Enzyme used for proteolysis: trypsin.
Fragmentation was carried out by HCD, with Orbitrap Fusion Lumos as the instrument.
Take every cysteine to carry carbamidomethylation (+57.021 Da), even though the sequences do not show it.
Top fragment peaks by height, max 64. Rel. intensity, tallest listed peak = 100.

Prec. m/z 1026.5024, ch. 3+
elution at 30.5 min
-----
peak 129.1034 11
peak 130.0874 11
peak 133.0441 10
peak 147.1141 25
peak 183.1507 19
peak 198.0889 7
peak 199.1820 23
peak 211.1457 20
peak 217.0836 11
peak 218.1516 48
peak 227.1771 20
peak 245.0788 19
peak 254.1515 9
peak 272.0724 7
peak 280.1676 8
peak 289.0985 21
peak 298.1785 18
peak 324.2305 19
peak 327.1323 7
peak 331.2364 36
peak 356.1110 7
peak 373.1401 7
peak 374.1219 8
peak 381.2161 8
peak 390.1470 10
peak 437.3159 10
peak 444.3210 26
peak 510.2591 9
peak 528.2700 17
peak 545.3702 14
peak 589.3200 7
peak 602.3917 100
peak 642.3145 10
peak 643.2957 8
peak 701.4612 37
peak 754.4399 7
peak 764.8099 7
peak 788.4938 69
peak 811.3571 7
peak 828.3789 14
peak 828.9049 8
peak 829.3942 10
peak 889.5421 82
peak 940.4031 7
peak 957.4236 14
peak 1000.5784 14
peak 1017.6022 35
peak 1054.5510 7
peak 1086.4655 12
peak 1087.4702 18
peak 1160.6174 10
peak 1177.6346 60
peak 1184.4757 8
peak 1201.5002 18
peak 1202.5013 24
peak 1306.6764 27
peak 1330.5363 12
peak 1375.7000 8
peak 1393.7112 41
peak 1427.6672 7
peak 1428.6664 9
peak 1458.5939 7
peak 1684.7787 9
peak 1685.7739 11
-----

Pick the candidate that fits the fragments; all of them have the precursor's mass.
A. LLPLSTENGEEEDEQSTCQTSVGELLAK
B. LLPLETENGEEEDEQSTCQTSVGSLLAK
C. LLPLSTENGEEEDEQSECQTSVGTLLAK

Option C, LLPLSTENGEEEDEQSECQTSVGTLLAK.

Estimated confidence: 99%
Peaks accounted for:
129.1034 y1-H2O
130.0874 y1-NH3
133.0441 C(cam) immonium
147.1141 y1
183.1507 internal LP-CO
199.1820 a2
211.1457 internal LP
217.0836 internal SE
218.1516 y2
227.1771 b2
245.0788 internal ED
280.1676 internal PLS-H2O
289.0985 internal CQ
298.1785 internal PLS
324.2305 b3
331.2364 y3
356.1110 internal EED-H2O
373.1401 internal DEQ
374.1219 internal EED
390.1470 internal CQT
437.3159 b4
444.3210 y4
528.2700 internal PLSTE
545.3702 y5
589.3200 y11 2+
602.3917 y6
642.3145 internal PLSTEN
701.4612 y7
754.4399 b7
788.4938 y8
889.5421 y9
1000.5784 y10-NH3
1017.6022 y10
1054.5510 b10
1160.6174 y11-NH3
1177.6346 y11
1306.6764 y12
1375.7000 y13-H2O
1393.7112 y13
1427.6672 b13
1428.6664 b13 13C
1684.7787 b15
1685.7739 b15 13C